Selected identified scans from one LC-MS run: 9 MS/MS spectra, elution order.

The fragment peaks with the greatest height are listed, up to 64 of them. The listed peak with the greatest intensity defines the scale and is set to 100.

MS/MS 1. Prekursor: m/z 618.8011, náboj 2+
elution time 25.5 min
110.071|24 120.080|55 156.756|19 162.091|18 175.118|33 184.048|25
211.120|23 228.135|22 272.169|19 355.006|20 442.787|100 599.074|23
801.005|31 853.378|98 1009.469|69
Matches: {"INGVDEAEHPR": "highly likely, 90%"}
Assignments: y1 = 175.118; y2 = 272.169; y7 = 853.378; y9 = 1009.469; b2 = 228.135; Imm-H = 110.071

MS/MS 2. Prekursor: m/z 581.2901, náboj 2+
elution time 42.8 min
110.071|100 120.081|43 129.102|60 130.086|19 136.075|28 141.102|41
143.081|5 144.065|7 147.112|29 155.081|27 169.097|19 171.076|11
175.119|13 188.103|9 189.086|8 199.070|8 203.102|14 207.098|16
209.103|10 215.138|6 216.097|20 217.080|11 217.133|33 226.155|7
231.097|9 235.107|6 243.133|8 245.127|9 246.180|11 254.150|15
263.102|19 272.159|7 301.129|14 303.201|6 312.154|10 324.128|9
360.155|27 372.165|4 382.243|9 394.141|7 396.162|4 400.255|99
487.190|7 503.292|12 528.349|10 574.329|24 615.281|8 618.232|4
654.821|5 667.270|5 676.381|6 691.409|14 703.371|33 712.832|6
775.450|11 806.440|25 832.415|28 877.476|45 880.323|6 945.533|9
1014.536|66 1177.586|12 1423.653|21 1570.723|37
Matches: {"DTLEEAGALSR": "highly likely, 90%"}
Assignments: y1 = 175.119; y5 = 503.292; y6 = 574.329; y7 = 703.371; y8 = 832.415; b2 = 217.080; y2-NH3 = 245.127; b2-H2O = 199.070; b3-H2O = 312.154; a2 = 189.086
Probably co-isolated: APFDMYHADYKPGVK (3+), giving y1 = 147.112; b2 = 169.097; y2 = 246.180; y3 = 303.201; y4 = 400.255; y5 = 528.349; y6 = 691.409; y7 = 806.440; y8 = 877.476; y9 = 1014.536; y13 = 1570.723

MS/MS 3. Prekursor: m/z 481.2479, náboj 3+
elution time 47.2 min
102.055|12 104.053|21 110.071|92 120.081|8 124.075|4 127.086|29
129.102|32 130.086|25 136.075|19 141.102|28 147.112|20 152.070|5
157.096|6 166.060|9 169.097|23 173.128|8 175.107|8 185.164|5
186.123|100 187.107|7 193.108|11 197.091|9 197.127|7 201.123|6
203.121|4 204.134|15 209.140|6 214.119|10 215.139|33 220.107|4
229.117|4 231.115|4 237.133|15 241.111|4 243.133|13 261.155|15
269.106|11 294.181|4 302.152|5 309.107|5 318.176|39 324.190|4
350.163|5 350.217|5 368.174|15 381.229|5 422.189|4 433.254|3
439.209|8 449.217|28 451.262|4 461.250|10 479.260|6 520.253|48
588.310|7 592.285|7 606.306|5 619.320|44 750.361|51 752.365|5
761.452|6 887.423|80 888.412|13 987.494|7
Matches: {"NVEIVHMVAMGGGK": "almost certain, 99%"}
Assignments: y1 = 147.112; y2 = 204.134; y3 = 261.155; y4 = 318.176; y5 = 449.217; y6 = 520.253; y7 = 619.320; y8 = 750.361; y9 = 887.423; b2 = 214.119; y1-H2O = 129.102; y1-NH3 = 130.086; y2-NH3 = 187.107; b2-NH3 = 197.091; a2 = 186.123; internal VE-CO = 201.123; internal MV-CO = 203.121; internal VH-CO = 209.140; internal EI-CO = 215.139; internal VE = 229.117; internal MV = 231.115; internal VH = 237.133; internal HM-CO = 241.111; internal EI = 243.133; internal HM = 269.106; internal MVA = 302.152; internal IVH = 350.217; internal VHM = 368.174; internal HMVA = 439.209; internal EIVH = 479.260; Imm-E = 102.055; Imm-M = 104.053; Imm-H = 110.071

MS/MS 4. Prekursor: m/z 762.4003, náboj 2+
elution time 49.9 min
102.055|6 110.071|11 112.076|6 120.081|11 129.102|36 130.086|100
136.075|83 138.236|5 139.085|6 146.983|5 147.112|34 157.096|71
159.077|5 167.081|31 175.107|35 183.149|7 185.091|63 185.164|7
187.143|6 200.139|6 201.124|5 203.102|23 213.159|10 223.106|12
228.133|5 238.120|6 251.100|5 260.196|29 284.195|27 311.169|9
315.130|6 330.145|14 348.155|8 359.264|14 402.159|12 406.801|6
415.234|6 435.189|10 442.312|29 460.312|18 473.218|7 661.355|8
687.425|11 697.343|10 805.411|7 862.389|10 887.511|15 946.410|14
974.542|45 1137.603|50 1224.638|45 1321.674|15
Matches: {"TTPSYSAENITVLK": "almost certain, 99%"}
Assignments: y1 = 147.112; y2 = 260.196; y3 = 359.264; y4 = 460.312; y8 = 887.511; y9 = 974.542; y10 = 1137.603; y11 = 1224.638; y12 = 1321.674; y12++ = 661.355; b2 = 203.102; y1-H2O = 129.102; y1-NH3 = 130.086; b2-H2O = 185.091; a2 = 175.107; internal SA = 159.077; internal VL-CO = 185.164; internal NI-CO = 200.139; internal TV = 201.124; internal VL = 213.159; internal SY-CO = 223.106; internal NI = 228.133; internal SY = 251.100; internal AEN = 315.130; internal PSY-H2O = 330.145; internal PSY = 348.155; internal SAEN = 402.159; Imm-E = 102.055; Imm-Y = 136.075

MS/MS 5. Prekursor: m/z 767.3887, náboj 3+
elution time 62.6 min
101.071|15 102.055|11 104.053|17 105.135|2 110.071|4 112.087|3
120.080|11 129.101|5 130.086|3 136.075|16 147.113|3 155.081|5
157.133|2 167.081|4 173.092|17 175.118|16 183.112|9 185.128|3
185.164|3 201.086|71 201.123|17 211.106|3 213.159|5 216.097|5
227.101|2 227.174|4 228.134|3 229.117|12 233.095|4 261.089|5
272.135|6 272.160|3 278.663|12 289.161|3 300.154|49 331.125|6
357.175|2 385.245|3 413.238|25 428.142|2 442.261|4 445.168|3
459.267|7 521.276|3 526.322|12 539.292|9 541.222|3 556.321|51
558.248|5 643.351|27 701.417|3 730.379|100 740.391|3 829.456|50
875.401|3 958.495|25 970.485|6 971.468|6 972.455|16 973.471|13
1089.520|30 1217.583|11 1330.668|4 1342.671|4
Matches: {"AEVLLNSQDIQMEVSSPGLNR": "almost certain, 99%"}
Assignments: y1 = 175.118; y2 = 289.161; y4 = 459.267; y5 = 556.321; y5++ = 278.663; y6 = 643.351; y7 = 730.379; y8 = 829.456; y9 = 958.495; y10 = 1089.520; y11 = 1217.583; y12 = 1330.668; b2 = 201.086; b3 = 300.154; b4 = 413.238; b5 = 526.322; b9 = 970.485; b12 = 1342.671; y2-NH3 = 272.135; y5-NH3 = 539.292; a2 = 173.092; a3 = 272.160; a4 = 385.245; internal PG = 155.081; internal VL-CO = 185.164; internal EV-CO = 201.123; internal EV-H2O = 211.106; internal VL = 213.159; internal SQ = 216.097; internal LL = 227.174; internal LN = 228.134; internal EV = 229.117; internal ME-CO = 233.095; internal ME = 261.089; internal SQD = 331.125; internal QDI = 357.175; internal NSQD = 445.168; Imm-Q = 101.071; Imm-E = 102.055; Imm-M = 104.053; Imm-R-NH3 = 112.087

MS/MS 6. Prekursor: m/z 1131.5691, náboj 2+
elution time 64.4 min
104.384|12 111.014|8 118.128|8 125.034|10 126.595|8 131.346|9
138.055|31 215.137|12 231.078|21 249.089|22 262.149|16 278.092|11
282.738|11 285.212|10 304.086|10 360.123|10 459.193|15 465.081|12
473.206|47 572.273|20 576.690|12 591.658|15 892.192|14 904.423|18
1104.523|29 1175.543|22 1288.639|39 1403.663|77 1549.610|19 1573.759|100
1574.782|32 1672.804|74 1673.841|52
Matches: {"LEM(ox)TVVGIDIAAENLQASESR": "highly likely, 90%"}
Assignments: y2 = 262.149; y8 = 904.423; y10 = 1104.523; y11 = 1175.543; y12 = 1288.639; y13 = 1403.663; y15 = 1573.759; y16 = 1672.804; b4-H2O = 473.206; b5-H2O = 572.273; a2 = 215.137; internal M(ox)T-H2O = 231.078; internal M(ox)T = 249.089

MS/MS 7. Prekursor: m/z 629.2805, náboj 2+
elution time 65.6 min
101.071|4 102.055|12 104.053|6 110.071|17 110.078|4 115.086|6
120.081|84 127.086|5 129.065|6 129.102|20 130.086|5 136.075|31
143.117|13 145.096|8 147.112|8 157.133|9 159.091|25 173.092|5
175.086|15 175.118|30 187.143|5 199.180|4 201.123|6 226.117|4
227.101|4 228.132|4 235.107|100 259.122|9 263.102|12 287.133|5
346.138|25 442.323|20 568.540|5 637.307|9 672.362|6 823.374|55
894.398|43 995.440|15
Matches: {"DFTAGEWFER": "almost certain, 99%"}
Assignments: y1 = 175.118; y4 = 637.307; y6 = 823.374; y7 = 894.398; y8 = 995.440; b2 = 263.102; y2-NH3 = 287.133; b3-H2O = 346.138; a2 = 235.107; internal AG-CO = 101.071; internal AG = 129.065; internal TA-CO = 145.096; internal TA = 173.092; Imm-E = 102.055; Imm-F = 120.081; Imm-W = 159.091

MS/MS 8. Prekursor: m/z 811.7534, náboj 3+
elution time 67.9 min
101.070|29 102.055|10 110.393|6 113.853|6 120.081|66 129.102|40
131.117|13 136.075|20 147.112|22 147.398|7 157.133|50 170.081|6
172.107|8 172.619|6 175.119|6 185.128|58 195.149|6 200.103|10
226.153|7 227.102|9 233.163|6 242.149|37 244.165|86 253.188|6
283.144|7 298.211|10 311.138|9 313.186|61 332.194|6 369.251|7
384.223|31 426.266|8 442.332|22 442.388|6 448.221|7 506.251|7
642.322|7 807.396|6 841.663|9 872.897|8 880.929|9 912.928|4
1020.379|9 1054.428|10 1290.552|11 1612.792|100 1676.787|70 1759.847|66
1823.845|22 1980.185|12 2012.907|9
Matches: {"LALQAIFPEADSFRPVTEGM(ox)PK": "highly likely, 90%"}
Assignments: y1 = 147.112; y2 = 244.165; y4 = 448.221; y15 = 1676.787; y16 = 1823.845; b2 = 185.128; b3 = 298.211; b4 = 426.266; y1-H2O = 129.102; y2-H2O = 226.153; y4-CH4SO = 384.223; y15-CH4SO = 1612.792; a2 = 157.133; internal ALQ = 313.186; internal AIF = 332.194; Imm-Q = 101.070; Imm-E = 102.055; Imm-F = 120.081

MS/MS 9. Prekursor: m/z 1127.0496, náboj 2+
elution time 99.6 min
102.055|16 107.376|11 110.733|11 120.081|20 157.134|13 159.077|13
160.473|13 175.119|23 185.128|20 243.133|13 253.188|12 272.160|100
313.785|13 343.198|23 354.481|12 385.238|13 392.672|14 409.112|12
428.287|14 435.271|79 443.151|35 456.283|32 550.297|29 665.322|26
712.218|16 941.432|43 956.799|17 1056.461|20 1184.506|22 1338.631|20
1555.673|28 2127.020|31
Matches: {"TGLLALEEEIQDFEDDFLR": "almost certain, 99%"}
Assignments: y1 = 175.119; y3 = 435.271; y4 = 550.297; y5 = 665.322; y7 = 941.432; y8 = 1056.461; y9 = 1184.506; y12 = 1555.673; b2 = 159.077; b3 = 272.160; b4 = 385.238; b5 = 456.283; a5 = 428.287; internal LA-CO = 157.134; internal LA = 185.128; internal LE = 243.133; Imm-E = 102.055; Imm-F = 120.081

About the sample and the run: Experimental condition: material: cell pellet. Cleavage enzyme: trypsin. Acquired on Q Exactive.